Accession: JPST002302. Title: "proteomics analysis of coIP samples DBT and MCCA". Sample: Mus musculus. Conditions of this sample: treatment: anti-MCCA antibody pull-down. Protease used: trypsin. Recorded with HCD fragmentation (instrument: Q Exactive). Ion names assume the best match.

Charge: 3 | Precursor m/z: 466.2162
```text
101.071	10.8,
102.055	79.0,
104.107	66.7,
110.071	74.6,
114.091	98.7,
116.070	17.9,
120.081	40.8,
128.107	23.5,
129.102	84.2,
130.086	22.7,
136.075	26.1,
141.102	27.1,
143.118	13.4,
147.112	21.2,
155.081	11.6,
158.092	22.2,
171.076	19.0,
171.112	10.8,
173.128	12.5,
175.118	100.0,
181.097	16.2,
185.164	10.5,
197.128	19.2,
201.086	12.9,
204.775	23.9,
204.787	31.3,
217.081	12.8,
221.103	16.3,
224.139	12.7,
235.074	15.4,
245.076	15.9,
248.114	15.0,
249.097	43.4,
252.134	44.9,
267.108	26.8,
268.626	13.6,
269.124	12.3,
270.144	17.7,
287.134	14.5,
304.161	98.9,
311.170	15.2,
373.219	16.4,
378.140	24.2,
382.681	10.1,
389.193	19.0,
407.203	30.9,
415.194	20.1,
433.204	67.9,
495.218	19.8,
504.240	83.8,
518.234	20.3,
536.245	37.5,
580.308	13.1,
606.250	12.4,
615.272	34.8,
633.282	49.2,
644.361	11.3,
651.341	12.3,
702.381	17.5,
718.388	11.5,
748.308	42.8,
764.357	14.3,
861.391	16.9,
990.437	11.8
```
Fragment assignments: 175.12 y1 +R | 304.16 y2 +E | 433.20 y3 +E | 504.24 y4 +A | 633.28 y5 +E | 748.31 y6 +D | 861.39 y7 +L | 990.44 y8 +E | 270.14 b2 +[Acetyl]-VQ | 407.20 b3 +H | 536.25 b4 +E | 268.63 b4++ | 764.36 b6 +LD | 382.68 b6++ | 158.09 y1-NH3 | 287.13 y2-NH3 | 415.19 y3-H2O | 615.27 y5-H2O | 252.13 b2-H2O | 389.19 b3-H2O | 518.23 b4-H2O | 114.09 a1 | 201.09 EA internal | 217.08 DE-CO internal | 245.08 DE internal | 249.10 HE-H2O internal | 267.11 HE internal | 495.22 HELD internal | 101.07 imm Q | 102.06 imm E | 110.07 imm H
ID: [Acetyl]-VQHELDEAEER (confidence 90%)
Molecular formula: C57H89N17O24
Error: +0.1 ppm
Observed mass: 1395.627 Da